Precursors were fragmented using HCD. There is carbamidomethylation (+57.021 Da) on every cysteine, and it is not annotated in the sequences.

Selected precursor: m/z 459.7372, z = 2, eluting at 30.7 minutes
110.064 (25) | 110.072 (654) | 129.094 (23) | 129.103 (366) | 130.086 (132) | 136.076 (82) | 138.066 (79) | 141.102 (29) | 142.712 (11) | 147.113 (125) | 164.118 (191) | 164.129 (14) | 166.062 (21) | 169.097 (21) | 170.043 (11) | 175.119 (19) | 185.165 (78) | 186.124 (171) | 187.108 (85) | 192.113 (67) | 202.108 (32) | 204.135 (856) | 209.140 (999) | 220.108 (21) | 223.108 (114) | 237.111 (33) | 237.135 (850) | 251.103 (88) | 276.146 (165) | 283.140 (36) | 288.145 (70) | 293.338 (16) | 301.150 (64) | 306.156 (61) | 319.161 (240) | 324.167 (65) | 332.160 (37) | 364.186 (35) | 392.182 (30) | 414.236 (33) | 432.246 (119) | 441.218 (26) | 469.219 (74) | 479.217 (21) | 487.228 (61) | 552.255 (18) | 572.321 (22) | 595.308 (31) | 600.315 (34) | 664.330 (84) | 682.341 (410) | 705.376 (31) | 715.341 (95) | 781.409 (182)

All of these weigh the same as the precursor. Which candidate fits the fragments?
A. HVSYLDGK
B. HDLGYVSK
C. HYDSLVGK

A (HVSYLDGK). Count of matched b and y ions: 12 for A, 2 for B and 4 for C.

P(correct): 99%
Annotation: 147.113 y1; 204.135 y2; 319.161 y3; 432.246 y4; 595.308 y5; 682.341 y6; 781.409 y7; 237.135 b2; 324.167 b3; 487.228 b4; 600.315 b5; 715.341 b6; 129.103 y1-H2O; 130.086 y1-NH3; 186.124 y2-H2O; 187.108 y2-NH3; 301.150 y3-H2O; 414.236 y4-H2O; 664.330 y6-H2O; 306.156 b3-H2O; 469.219 b4-H2O; 209.140 a2; 572.321 a5; 223.108 internal SY-CO; 251.103 internal SY; 364.186 internal SYL; 392.182 internal YLD; 479.217 internal SYLD; 110.072 immonium H; 136.076 immonium Y